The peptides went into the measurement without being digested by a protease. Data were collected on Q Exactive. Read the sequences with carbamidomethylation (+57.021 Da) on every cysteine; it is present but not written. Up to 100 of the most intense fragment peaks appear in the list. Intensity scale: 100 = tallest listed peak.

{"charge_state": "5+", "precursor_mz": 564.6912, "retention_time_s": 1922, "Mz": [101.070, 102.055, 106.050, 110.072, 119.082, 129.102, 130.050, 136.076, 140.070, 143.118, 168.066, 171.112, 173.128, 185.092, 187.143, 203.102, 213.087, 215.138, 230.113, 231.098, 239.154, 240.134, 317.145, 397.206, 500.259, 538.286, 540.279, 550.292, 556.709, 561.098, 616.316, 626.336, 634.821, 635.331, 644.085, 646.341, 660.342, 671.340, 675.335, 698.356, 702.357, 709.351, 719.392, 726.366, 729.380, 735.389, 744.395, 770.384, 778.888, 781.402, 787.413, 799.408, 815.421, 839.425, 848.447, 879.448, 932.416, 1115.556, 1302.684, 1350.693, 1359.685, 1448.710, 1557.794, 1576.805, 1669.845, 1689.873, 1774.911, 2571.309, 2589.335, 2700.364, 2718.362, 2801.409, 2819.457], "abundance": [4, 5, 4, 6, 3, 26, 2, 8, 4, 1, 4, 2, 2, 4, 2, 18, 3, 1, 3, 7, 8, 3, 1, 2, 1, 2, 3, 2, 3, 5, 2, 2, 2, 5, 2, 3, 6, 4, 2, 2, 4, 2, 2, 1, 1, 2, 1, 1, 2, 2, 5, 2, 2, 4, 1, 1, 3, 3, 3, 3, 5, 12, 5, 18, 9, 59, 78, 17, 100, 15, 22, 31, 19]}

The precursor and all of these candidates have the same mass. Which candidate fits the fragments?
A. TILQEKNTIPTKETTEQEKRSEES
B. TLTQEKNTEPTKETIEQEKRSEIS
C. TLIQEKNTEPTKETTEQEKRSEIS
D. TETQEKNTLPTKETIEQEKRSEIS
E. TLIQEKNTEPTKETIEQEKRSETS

D fits best. b and y ions that find a matching peak: 4 for A, 13 for B, 6 for C, 15 for D and 4 for E.

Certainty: firm
Annotation: 106.05 is y1 +S | 719.39 is y6 | 848.45 is y7 +E | 660.34 is y11²⁺ | 1448.71 is y12 +E | 1576.81 is y13 +K | 839.43 is y14²⁺ +T | 1774.91 is y15 +P | 744.40 is y19³⁺ | 787.41 is y20³⁺ +E | 2589.34 is y22 +TQ | 2718.36 is y23 +E | 1359.69 is y23²⁺ | 231.10 is b2 +TE | 932.42 is b8 | 879.45 is y15-NH3²⁺ | 2571.31 is y22-H2O | 2700.36 is y23-H2O | 1350.69 is y23-H2O²⁺ | 213.09 is b2-H2O | 203.10 is a2 | 561.10 is prec-H2O⁵⁺ | 187.14 is TL-CO internal | 215.14 is TL internal | 230.11 is TQ internal | 101.07 is Imm-Q | 102.06 is Imm-E